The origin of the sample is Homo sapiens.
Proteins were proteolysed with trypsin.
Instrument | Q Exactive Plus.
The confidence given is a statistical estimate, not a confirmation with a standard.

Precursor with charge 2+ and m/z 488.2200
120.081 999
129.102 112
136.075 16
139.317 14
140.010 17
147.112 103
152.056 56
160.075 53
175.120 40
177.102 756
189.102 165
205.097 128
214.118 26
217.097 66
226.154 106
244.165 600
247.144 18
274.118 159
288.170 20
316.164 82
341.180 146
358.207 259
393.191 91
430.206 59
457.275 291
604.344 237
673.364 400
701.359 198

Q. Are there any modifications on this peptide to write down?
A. Yes, list phosphorylation on S3.

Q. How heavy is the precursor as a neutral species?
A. (m/z − 1.00728) × 2 = 974.425 Da.

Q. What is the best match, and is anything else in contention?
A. GFS[Phospho]FVNPK
Est. probability: 99%

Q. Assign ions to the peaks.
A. Imm-F (120.081); a2 (177.102); y2 (244.165); y6-H3PO4 (673.364); y4 (457.275); y3 (358.207); y5 (604.344); b3-H3PO4 (274.118); y3-NH3 (341.180); b2 (205.097); y1-H2O (129.102); y2-H2O (226.154); y1 (147.112); int(VN) (214.118); int(FV) (247.144)